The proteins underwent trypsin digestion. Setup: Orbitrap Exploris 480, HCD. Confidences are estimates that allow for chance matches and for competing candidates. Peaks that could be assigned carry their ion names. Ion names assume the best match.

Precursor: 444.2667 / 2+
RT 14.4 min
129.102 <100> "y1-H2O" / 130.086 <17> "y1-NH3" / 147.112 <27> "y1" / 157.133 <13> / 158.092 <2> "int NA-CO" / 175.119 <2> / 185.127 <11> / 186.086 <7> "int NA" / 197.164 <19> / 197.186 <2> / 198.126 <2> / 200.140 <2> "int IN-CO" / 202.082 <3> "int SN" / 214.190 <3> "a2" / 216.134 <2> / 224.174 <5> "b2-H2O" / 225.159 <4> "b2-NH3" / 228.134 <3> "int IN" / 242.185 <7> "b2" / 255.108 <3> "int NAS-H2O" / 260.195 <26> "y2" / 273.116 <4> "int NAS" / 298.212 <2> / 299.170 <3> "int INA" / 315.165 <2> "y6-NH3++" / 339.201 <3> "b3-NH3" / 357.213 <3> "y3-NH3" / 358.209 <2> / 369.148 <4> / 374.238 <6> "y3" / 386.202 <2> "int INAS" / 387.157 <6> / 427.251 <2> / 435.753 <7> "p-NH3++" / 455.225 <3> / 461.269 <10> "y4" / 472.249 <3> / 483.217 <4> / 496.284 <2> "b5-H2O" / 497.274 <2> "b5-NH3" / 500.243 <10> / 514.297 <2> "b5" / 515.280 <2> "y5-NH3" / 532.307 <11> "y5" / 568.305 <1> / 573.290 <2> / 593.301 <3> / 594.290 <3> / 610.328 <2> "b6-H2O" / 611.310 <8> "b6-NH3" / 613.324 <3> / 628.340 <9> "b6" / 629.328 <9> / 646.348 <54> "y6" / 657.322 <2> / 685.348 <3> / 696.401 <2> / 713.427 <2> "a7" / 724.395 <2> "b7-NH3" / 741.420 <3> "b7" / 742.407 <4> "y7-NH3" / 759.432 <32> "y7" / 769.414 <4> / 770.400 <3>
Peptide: KINASNLK - near certain, 99%
Modifications: none
Formula: C38H70N12O12
Theoretical neutral mass: 886.5236 Da
Error: -5.4 ppm
Explained intensity: 76%
Bond coverage: 7 of 7
Order taken from the database: none